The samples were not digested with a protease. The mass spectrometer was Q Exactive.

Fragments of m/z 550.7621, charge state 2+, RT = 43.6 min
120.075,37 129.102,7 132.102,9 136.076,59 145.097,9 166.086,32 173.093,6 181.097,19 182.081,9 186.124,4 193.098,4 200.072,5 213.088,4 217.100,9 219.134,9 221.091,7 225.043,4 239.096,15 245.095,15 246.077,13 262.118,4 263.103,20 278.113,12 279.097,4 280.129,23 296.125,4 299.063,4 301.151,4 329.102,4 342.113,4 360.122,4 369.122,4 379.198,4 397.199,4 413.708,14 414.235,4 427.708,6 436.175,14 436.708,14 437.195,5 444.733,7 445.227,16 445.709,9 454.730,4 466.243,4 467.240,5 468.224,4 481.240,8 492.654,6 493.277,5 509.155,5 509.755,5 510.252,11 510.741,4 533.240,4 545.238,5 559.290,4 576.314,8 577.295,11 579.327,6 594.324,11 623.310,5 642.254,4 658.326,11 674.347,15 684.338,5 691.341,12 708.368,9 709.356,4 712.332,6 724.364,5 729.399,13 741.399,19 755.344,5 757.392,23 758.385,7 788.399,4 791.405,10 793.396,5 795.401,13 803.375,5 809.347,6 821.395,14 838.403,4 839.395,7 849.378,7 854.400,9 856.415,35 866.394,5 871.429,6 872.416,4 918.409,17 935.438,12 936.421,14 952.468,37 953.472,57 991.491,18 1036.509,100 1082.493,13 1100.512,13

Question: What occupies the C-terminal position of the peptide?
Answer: Phenylalanine, symbol F.

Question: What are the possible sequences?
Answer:
1) M(ox)PDGKLYNF [confident, 99%]

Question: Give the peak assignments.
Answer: immonium Y = 136.08; y8 = 953.47; y7 = 856.42; y1 = 166.09; y2 = 280.13; b7-CH4SO = 757.39; y2-NH3 = 263.10; b2-CH4SO = 181.10; y6 = 741.40; b8-NH3 = 918.41; int PDGKLY = 674.35; b2 = 245.10; b7 = 821.40; prec = 1100.51; b8 = 935.44; b6 = 658.33; b6-CH4SO = 594.32; a2 = 217.10; b5-CH4SO = 481.24; y7-NH3 = 839.40; b8-CH4SO = 871.43; b5 = 545.24; b7-H2O = 803.38; a7 = 793.40; y6-NH3 = 724.36; b3-CH4SO = 296.13; int DGKL = 414.24; b8(2+) = 468.22; b3 = 360.12; y2-H2O = 262.12; b3-H2O = 342.11; int DGK = 301.15; y7-H2O = 838.40